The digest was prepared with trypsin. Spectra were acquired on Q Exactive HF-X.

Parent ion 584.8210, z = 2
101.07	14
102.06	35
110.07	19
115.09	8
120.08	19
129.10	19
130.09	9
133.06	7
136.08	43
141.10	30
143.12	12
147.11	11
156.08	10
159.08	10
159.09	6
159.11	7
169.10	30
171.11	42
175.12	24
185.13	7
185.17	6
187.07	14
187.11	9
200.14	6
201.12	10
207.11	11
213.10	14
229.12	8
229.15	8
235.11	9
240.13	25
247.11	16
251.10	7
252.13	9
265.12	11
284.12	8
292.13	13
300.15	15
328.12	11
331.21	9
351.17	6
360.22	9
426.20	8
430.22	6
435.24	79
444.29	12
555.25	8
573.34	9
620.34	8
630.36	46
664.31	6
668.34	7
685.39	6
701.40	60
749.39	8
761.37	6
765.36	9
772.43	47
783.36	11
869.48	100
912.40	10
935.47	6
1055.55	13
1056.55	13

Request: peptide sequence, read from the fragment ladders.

A precursor at m/z 584.8210 with charge 2+ means a neutral mass of 1167.627 Da.

Reading the y ions from the C-terminus, with water plus a proton (19.018) as the start:
y1 175.12: +156.10 = R
y? 331.21: +156.09 = tentatively R, or G + V, order unknown
y? 444.29: +113.08 = L/I
y? 573.34: +129.05 = E
y? 630.36: +57.02 = G
y? 701.40: +71.04 = A
y? 772.43: +71.03 = A
y? 869.48: +97.05 = P
y? 1055.55: +186.07 = tentatively W, or A + D, or E + G, order unknown
Interval from the last y ion to the full peptide (MH+): 113.08 = L/I

b ladder as read from the N-terminus, with a proton (1.007) as the base:
b2 171.11: +170.10 = tentatively A + V, or G + L/I, order unknown
b3 300.15: +129.04 = E

b 171.11 plus y 1055.55 differs from the neutral mass plus two protons by 57.02 = G

That gives LGEPAAGEL[156.09]R; these steps do not settle the rest. L is written for L/I.

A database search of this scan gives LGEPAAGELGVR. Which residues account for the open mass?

GV weighs 156.090, for the gap of 156.09.
The peptide's calculated mass is 1167.625 Da.

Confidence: 99%
Assignments:
- 869.48: y9
- 435.24: y9²⁺
- 701.40: y7
- 772.43: y8
- 630.36: y6
- 171.11: b2
- 102.06: immonium E
- 169.10: internal PA
- 141.10: internal PA-CO
- 240.13: internal PAA
- 175.12: y1
- 300.15: b3
- 187.07: internal GE
- 1056.55: y11 M+1
- 1055.55: y11
- 444.29: y4
- 143.12: a2
- 159.08: internal GE-CO
- 331.21: y3
- 573.34: y5
- 284.12: internal GEP
- 426.20: internal PAAGE